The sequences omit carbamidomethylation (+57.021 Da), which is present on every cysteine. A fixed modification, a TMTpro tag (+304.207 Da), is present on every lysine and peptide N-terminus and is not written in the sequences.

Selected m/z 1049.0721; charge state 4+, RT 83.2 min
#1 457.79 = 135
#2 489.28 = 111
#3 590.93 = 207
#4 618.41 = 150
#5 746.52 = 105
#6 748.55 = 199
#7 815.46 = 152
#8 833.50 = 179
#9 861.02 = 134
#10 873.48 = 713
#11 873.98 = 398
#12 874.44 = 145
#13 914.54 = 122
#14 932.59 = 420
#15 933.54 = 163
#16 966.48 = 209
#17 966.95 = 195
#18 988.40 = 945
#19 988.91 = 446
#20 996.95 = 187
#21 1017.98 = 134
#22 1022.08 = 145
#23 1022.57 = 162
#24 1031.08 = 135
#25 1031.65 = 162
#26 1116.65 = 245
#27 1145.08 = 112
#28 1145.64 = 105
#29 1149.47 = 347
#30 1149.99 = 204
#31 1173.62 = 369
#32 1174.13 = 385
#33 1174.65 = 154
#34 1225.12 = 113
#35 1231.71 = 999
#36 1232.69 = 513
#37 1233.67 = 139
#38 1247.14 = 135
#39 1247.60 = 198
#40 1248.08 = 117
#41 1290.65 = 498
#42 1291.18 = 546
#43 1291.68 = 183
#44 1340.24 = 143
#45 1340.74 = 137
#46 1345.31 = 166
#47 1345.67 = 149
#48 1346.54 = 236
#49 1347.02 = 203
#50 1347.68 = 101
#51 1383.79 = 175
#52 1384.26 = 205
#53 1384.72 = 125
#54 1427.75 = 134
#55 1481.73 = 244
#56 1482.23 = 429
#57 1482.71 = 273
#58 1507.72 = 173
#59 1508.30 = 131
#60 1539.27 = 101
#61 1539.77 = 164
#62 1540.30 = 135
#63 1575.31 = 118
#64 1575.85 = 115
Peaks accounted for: y4 at 748.55; y5^2 +K at 590.93; y10^2 at 873.48; y15^2 at 1174.13; y16^2 +F at 1247.60; y17^2 +S at 1291.18; y17^3 at 861.02; y18^2 +V at 1340.24; y21^2 +PVS at 1482.23; y21^3 at 988.40; y22^2 +D at 1539.77; y23^2 +A at 1575.31; b2 +AI at 489.28; b3 +E at 618.41; b4 +Q at 746.52; b5 +S at 833.50; b6 +V at 932.59; b8 +IA at 1116.65; b9 +D at 1231.71; b11 +PV at 1427.75; b20^2 at 1225.12; b25^2 at 1507.72; b26^3 +K at 1149.47; b5-H2O at 815.46; b6-H2O at 914.54; b6 iso1 at 933.54; b9 iso1 at 1232.69
Suggested sequence: AIEQSVIADPVSVSFGTQQWPHTDDKPVTK (confident)
Modified residues: only the fixed ones; Cleavages seen: 16 of 29; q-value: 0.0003; Taxon: Streptomyces formicae; Neutral mass: 4192.259 Da

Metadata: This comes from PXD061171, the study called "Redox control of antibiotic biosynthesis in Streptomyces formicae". The sample under study is from Streptomyces formicae. Sample conditions: material: whole-cell biomass; medium: SFM agar; time: 5 days growth. Protease used: trypsin. Recorded with CID fragmentation (instrument: Orbitrap Eclipse). Low-resolution MS/MS; allow 0.5 m/z on fragment masses.